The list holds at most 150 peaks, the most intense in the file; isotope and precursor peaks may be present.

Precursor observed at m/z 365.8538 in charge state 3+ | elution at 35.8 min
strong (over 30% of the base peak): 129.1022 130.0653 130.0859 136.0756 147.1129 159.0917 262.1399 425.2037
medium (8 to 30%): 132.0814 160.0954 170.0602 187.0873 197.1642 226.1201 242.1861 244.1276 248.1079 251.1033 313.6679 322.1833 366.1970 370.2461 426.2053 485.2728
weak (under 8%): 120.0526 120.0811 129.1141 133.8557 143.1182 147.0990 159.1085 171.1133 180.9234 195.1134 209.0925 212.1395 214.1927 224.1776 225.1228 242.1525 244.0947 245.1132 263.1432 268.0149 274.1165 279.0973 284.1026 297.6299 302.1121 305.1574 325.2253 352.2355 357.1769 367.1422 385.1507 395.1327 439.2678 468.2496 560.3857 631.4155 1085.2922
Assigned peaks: 147.1129 is y1; 262.1399 is y2; 425.2037 is y3; 242.1861 is b2; 370.2461 is b3; 485.2728 is b4; 129.1022 is y1-H2O; 130.0859 is y1-NH3; 244.1276 is y2-H2O; 245.1132 is y2-NH3; 297.6299 is y4-NH3++; 224.1776 is b2-H2O; 352.2355 is b3-H2O; 468.2496 is b4-NH3; 214.1927 is a2; 242.1525 is int. IQ; 244.0947 is int. QD; 251.1033 is int. YD-CO; 274.1165 is int. DW-CO; 279.0973 is int. YD; 302.1121 is int. DW; 357.1769 is int. IQD; 136.0756 is imm Y; 159.0917 is imm W; 160.0954 is imm W M+1; 263.1432 is y2 M+1; 426.2053 is y3 M+1
Leading candidate: KIQDWYDK
Match confidence: 99%
Alternative assignments: n/a
Chemical formula: C51H74N12O15 | Precursor mass error: -0.1 ppm | Explained intensity: 69% | Bonds covered: 6 of 7 | Protein match: Keratin, type I cytoskeletal 9 (KRT9, P35527) | Specificity: one end was not made by the enzyme

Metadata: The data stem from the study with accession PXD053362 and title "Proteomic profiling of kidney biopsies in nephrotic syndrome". The sample is from Homo sapiens. Experimental condition: material: laser-microdissected kidney biopsy tissue (FFPE); clinical group: idiopathic nephrotic syndrome. The proteins had been digested by trypsin. Instrument: Orbitrap Exploris 480, HCD.